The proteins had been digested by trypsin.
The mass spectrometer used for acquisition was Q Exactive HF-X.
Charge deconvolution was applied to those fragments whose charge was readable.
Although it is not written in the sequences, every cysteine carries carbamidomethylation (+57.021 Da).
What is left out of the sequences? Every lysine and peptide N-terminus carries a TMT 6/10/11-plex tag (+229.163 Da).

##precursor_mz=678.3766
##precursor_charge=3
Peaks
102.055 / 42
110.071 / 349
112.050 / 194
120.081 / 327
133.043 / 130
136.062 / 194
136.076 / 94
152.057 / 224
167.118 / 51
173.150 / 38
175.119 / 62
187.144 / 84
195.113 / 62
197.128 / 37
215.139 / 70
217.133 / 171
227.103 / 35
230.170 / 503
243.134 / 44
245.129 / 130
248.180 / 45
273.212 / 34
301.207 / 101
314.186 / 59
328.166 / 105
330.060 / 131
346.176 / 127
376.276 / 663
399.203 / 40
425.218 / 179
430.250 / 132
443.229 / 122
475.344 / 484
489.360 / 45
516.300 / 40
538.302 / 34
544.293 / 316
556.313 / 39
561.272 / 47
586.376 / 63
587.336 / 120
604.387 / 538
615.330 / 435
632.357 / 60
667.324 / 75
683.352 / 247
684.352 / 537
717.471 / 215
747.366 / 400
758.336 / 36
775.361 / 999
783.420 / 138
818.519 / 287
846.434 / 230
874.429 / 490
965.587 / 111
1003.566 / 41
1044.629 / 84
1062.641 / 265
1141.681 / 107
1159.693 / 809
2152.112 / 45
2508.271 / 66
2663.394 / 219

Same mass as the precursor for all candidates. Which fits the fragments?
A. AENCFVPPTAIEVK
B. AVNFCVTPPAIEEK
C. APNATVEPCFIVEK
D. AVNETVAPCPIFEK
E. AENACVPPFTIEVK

E. Per candidate, the matched b and y ions number 7 for A, 2 for B, 4 for C, 2 for D and 14 for E.

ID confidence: confident, 99%
Interpreted peaks: 102.06 immonium E, 120.08 immonium F, 133.04 immonium C(cam), 167.12 int PP-CO, 187.14 int TI-CO, 195.11 int PP, 197.13 int VP, 215.14 int TI, 217.13 int PF-CO, 230.17 tag ion, 243.13 int IE, 245.13 int PF, 273.21 a1, 301.21 b1, 328.17 int PFT-H2O, 346.18 int PFT, 376.28 y1, 430.25 b2, 443.23 int PPFT, 475.34 y2, 516.30 a3, 544.29 b3, 556.31 int PPFTI, 586.38 y3-H2O, 587.34 a4, 604.39 y3, 615.33 b4, 717.47 y4, 747.37 a5, 758.34 b5-NH3, 775.36 b5, 818.52 y5, 846.43 a6, 874.43 b6, 965.59 y6, 1044.63 y7-H2O, 1062.64 y7, 1141.68 y8-H2O, 1159.69 y8